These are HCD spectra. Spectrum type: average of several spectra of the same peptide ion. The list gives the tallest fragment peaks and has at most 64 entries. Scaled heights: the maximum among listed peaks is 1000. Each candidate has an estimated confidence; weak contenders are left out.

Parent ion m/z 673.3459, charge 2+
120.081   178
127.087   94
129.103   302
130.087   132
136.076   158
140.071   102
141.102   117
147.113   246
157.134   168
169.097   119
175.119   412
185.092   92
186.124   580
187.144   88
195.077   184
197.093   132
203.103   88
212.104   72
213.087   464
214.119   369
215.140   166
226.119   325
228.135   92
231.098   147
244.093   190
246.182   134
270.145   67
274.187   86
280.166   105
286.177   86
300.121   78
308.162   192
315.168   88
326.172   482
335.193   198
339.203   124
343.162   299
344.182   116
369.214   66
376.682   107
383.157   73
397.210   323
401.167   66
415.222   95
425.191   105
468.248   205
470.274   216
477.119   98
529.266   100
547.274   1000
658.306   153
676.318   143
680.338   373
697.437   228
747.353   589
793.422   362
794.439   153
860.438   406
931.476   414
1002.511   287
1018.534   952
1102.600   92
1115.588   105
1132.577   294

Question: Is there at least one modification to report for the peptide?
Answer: No reportable modification.

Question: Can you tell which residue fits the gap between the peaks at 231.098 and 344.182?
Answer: The gap equals 113.084 and corresponds to leucine or isoleucine (L/I), which has a residue mass of 113.084.

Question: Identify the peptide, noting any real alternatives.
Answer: ETLAAIAEPDSTK
P(correct): 0.99

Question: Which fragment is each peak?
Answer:
mz,ion
129.103,y1-H2O
130.087,y1-NH3
147.113,y1
187.144,int. TL-CO
203.103,a2
213.087,b2-H2O
215.140,int. TL
231.098,b2
286.177,int. TLA
300.121,int. PDS
326.172,b3-H2O
335.193,y3
344.182,b3
397.210,b4-H2O
401.167,int. PDST
415.222,b4
468.248,b5-H2O
529.266,y5-H2O
547.274,y5
658.306,y6-H2O
676.318,y6
747.353,y7
860.438,y8
931.476,y9
1002.511,y10
1115.588,y11

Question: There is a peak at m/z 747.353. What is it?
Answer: The identity of the m/z 747.353 peak is y7: the last 7 residues (AEPDSTK), charge 1+.

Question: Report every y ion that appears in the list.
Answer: y1, y3, y5, y6, y7, y8, y9, y10 and y11.